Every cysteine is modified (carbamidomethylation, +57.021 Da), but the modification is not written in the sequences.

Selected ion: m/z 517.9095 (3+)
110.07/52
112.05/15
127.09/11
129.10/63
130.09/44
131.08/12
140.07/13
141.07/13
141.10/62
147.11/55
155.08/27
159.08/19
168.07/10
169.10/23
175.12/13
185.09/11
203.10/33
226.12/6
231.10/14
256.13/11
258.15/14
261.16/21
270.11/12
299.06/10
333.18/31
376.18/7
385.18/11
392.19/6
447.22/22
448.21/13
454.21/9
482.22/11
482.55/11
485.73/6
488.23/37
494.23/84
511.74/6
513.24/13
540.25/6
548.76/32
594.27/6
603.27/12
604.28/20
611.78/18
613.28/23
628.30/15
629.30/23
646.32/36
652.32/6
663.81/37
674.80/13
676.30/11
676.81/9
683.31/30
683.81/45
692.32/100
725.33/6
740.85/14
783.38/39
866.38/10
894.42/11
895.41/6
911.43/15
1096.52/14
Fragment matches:
110.07 → imm H
127.09 → internal PG-CO
129.10 → y1-H2O+
130.09 → y1-NH3+
131.08 → internal GT-CO
141.07 → internal GT-H2O
141.10 → a2+
147.11 → y1+
155.08 → internal PG
159.08 → internal GT
169.10 → b2+
203.10 → internal TE-CO
226.12 → b3+
231.10 → internal TE
256.13 → internal PGT
258.15 → y2-H2O+
333.18 → y3+
385.18 → internal PGTE
392.19 → y7++
447.22 → y4+
494.23 → y14+++
511.74 → y9-NH3++
540.25 → y10-NH3++
548.76 → y10++
604.28 → y11-H2O++
613.28 → y11++
629.30 → y6-NH3+
646.32 → y6+
663.81 → y12++
683.31 → y13-H2O++
683.81 → y13-NH3++
692.32 → y13++
740.85 → y14++
783.38 → y7+
911.43 → y8+
1096.52 → y10+
Plausible peptides:
1) APGTEGQQHQANGEK (very high, 99%)
Formula: C62H98N22O25
Error: -0.4 ppm
Share of listed intensity explained: 76%
Bond coverage: 11 of 14
From protein: Protein lifeguard 2 (Faim2, Q8K097)
Order taken from the database: G6-Q7, Q10-A11, G13-E14

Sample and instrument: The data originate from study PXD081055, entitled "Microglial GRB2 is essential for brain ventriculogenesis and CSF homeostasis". The specimen is from Mus musculus. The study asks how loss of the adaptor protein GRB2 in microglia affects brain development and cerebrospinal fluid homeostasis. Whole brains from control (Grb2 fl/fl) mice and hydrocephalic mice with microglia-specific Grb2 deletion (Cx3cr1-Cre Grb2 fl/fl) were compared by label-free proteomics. Conditions of this sample: material: whole brain; genotype: wild type (Grb2 fl/fl control). Peptides were produced with trypsin as the protease. Instrument: Q Exactive Plus; fragmentation: HCD.